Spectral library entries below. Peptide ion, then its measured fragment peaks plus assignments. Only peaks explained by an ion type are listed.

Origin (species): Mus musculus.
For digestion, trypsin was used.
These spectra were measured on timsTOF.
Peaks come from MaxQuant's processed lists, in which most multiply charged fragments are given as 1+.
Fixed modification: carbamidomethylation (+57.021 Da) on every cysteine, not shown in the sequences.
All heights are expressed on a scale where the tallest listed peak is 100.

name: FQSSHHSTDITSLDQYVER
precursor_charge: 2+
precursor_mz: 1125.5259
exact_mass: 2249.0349
Mz: [175.119, 275.125, 276.134, 304.162, 403.230, 559.262, 566.293, 569.246, 587.257, 694.351, 696.320, 706.304, 724.315, 809.378, 811.348, 912.397, 922.457, 1009.497, 1027.420, 1110.538, 1140.505, 1223.624, 1338.651, 1439.698, 1508.721, 1526.732, 1556.694, 1645.771, 1663.788, 1684.745, 1800.842, 1887.882, 1956.894, 1974.910, 2075.923, 2085.946, 2250.038]
rel_int: [5, 1, 2, 1, 1, 5, 1, 3, 6, 12, 6, 1, 8, 2, 3, 1, 1, 4, 6, 6, 2, 8, 4, 6, 1, 19, 5, 3, 20, 1, 5, 2, 1, 5, 2, 1, 100]
label: ["y1", "internal-HH", "b2", "y2", "y3", "a5", "y4", "b5-H2O", "b5", "y5", "a6", "b6-H2O", "b6", "y6", "b7", "b8", "y7", "y8", "b9", "y9", "b10", "y10", "y11", "y12", "y13-H2O", "y13", "b14", "y14-H2O", "y14", "b15", "y15", "y16", "y17-H2O", "y17", "b18", "y18-NH3", "precursor"]
Est. probability: 99%